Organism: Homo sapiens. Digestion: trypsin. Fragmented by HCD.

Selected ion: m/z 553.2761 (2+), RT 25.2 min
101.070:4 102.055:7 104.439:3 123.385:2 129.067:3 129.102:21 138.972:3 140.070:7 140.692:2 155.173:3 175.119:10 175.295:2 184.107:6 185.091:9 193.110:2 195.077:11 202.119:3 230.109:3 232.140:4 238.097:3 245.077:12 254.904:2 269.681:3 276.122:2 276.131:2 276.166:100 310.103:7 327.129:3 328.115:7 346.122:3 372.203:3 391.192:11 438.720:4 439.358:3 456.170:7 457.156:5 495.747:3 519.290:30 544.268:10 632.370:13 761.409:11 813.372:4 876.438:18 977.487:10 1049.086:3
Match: QTDEIKDTR, probability 99%
Mods: none | Error: -3.1 ppm | Matched intensity: 71% | Bond coverage: 8 of 8 | Protein's organism: Homo sapiens | Order taken from the database: none
Labelled peaks: 101.070 [a1], 102.055 [imm(E)], 175.119 [y1], 202.119 [a2], 230.109 [b2], 245.077 [int DE], 276.166 [y2], 327.129 [b3-H2O], 328.115 [b3-NH3], 346.122 [int TDE], 372.203 [y6-H2O(2+)], 391.192 [y3], 438.720 [y7(2+)], 456.170 [b4-H2O], 457.156 [b4-NH3], 519.290 [y4], 544.268 [precursor-H2O(2+)], 632.370 [y5], 761.409 [y6], 876.438 [y7], 977.487 [y8]